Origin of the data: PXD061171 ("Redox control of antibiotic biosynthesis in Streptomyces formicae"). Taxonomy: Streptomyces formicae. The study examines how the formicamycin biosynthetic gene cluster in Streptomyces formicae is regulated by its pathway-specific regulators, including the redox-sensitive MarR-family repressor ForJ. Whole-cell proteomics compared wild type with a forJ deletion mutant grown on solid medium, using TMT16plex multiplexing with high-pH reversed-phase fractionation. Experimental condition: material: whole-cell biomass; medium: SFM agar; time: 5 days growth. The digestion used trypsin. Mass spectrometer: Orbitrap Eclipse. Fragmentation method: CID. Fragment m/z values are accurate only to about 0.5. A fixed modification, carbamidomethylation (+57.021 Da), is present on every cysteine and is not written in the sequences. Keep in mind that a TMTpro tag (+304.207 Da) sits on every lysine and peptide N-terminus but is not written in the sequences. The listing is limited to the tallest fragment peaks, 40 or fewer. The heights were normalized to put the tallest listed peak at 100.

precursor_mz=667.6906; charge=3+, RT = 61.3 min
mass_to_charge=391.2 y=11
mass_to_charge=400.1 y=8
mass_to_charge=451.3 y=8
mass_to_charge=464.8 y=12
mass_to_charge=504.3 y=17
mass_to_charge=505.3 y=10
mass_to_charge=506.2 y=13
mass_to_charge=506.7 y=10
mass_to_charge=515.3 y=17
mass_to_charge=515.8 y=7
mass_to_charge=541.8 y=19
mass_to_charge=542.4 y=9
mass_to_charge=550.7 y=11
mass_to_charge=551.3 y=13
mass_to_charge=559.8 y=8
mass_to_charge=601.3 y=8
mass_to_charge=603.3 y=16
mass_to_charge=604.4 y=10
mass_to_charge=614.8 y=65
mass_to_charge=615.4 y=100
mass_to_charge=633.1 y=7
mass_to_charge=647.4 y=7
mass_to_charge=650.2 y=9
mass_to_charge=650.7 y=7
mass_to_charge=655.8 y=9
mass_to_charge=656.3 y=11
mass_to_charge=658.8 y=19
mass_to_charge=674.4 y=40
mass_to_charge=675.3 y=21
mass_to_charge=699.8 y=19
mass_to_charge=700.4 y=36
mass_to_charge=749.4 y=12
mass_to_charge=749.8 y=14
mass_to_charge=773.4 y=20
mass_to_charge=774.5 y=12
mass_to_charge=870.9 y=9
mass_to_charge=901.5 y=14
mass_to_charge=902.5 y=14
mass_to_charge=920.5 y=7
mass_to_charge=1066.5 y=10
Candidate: HLEDETAQVAVLESR (0.99)
Chemical formula: C79[13C]7H142N22[15N]2O30; Monoisotopic mass: 2000.0499 Da; Precursor error: +0.0 ppm; Explained intensity: 50%; Backbone bonds with an ion: 9 of 14; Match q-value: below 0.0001; Protein match: Transcriptional regulator, PadR family (KY5_0543, A0A291Q1E0); Residues: 119-133
Peak annotations:
391.2,y3
400.1,b4++
451.3,y8++
464.8,b5++
504.3,y4
515.3,b6++
541.8,b7-H2O++
550.7,b7++
603.3,y5
614.8,b8++
656.3,a3 or y6-H2O
674.4,y6
675.3,y6 13C
699.8,b10++
749.8,b11++
773.4,y7
774.5,y7 13C
901.5,y8